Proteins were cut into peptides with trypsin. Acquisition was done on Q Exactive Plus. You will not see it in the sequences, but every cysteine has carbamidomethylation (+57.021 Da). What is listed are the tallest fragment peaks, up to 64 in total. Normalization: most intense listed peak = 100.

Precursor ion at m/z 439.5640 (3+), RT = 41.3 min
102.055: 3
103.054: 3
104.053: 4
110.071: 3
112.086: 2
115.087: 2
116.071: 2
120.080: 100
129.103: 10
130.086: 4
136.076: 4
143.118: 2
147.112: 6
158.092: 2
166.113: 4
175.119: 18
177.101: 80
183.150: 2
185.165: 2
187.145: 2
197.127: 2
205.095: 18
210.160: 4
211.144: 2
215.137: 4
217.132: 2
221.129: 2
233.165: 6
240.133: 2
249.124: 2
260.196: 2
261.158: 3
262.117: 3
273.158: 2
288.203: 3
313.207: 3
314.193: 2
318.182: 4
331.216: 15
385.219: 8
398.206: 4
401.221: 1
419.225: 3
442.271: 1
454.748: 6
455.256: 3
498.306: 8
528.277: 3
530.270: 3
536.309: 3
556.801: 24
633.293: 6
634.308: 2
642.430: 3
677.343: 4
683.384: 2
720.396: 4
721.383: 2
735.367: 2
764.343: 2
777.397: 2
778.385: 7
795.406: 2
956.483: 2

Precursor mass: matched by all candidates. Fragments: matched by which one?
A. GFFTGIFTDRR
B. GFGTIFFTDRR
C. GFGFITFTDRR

C. b and y ions matched in the spectrum: 5 for A, 7 for B and 10 for C.

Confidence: 99%
Ion assignments: Imm-F at 120.08, a_2 at 177.10, y_9²⁺ at 556.80, b_2 at 205.10, y_1 at 175.12, y_2 at 331.22, y_6-NH3 at 778.39, y_7²⁺ at 454.75, int FI-CO at 233.17, int IT at 215.14, y_5-NH3 at 677.34, y_6²⁺ at 398.21, y_2²⁺ at 166.11, b_3 at 262.12, y_8²⁺ at 528.28, y_2-H2O at 313.21, y_4-NH3 at 530.27, int GFIT at 419.23, int FI at 261.16, y_6 at 795.41, int IT-H2O at 197.13, y_2-NH3 at 314.19, Imm-R-NH3 at 112.09, y_1-NH3 at 158.09, int IT-CO at 187.15, y_6-H2O at 777.40